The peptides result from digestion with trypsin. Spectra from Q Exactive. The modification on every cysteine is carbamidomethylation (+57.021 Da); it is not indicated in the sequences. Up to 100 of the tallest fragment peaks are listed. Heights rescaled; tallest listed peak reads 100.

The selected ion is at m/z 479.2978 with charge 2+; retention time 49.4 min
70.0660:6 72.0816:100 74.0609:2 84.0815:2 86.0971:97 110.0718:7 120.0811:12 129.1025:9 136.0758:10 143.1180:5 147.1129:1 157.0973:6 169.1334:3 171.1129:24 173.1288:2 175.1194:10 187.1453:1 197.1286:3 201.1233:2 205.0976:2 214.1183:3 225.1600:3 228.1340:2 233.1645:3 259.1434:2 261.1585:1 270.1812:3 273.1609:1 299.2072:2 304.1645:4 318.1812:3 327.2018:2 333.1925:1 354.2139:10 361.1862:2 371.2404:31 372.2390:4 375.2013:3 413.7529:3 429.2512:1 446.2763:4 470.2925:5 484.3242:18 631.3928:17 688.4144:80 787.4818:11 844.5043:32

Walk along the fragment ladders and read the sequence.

The neutral mass calculated from the precursor m/z 479.2978 and charge 2+ is 956.581 Da.

The y series is read from the C-terminus and starts from water plus a proton (19.018):
y1 175.1194: +156.1016 = R
y3 371.2404: +196.1210 = possibly P + V (order not shown)
y4 484.3242: +113.0838 = L/I
y5 631.3928: +147.0686 = F
y6 688.4144: +57.0216 = G
y7 787.4818: +99.0674 = V
y8 844.5043: +57.0225 = G
Taking the last y ion from MH+ leaves 113.08 = L/I

The b ions, taken from the N-terminus, build up from a proton (1.007):
b2 171.1129: +170.1056 = possibly A + V, or G + L/I (order not shown)
b3 270.1812: +99.0683 = V
b4 327.2018: +57.0206 = G

That gives LGVGFL[196.1210 Da]R; these steps do not settle the rest. Each L may be isoleucine.

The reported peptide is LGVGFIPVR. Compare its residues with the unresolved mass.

The gap of 196.1210 is PV, calculated 196.121.
Its calculated mass is 956.581 Da, and the precursor gives 956.581.

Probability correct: 0.99
Annotation: imm. P 70.0660, imm. V 72.0816, imm. L/I 86.0971, imm. F 120.0811, GV-CO internal 129.1025, a2 143.1180, GV internal 157.0973, PV-CO internal 169.1334, b2 171.1129, y1 175.1194, PV internal 197.1286, GF internal 205.0976, GVG internal 214.1183, FI-CO internal 233.1645, FI internal 261.1585, b3 270.1812, a4 299.2072, VGF internal 304.1645, GFI internal 318.1812, b4 327.2018, y3-NH3 354.2139, GVGF internal 361.1862, y3 371.2404, y3 isotope 372.2390, precursor-H2O²⁺ 470.2925, y4 484.3242, y5 631.3928, y6 688.4144, y7 787.4818, y8 844.5043